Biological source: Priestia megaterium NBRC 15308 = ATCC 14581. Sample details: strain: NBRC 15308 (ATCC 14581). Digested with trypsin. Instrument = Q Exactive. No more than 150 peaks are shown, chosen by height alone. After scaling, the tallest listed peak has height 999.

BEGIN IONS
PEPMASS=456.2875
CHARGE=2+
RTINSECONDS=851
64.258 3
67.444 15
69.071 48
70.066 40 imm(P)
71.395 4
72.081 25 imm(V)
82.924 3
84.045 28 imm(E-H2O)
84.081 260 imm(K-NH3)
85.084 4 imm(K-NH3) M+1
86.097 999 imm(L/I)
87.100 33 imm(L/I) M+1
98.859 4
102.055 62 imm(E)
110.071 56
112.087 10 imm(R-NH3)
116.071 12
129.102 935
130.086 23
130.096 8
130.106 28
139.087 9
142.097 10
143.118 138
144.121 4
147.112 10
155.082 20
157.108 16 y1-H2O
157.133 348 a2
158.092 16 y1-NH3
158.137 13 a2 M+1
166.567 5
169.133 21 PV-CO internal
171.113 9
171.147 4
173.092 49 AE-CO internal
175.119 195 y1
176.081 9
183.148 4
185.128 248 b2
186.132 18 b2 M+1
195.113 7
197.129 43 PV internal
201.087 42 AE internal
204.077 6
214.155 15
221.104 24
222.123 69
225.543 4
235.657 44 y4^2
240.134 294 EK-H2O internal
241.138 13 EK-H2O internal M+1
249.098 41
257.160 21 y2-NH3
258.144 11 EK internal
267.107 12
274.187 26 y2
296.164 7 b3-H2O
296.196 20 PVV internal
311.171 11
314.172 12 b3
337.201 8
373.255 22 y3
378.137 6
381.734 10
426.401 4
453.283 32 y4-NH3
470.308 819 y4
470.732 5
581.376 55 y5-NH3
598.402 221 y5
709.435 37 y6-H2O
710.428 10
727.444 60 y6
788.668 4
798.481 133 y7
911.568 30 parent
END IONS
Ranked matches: {"IAEKPVVR": "high, 99%"}
PTMs: none
Formula: C41H74N12O11
Theoretical neutral mass: 910.5600 Da
Bond coverage: 7 of 7
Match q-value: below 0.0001
Protein: Dihydrolipoamide acetyltransferase component of pyruvate dehydrogenase complex (pdhC, A0A0B6AUJ8)
Protein positions: 379-386
Organism: Priestia megaterium
Order not shown by the fragments: none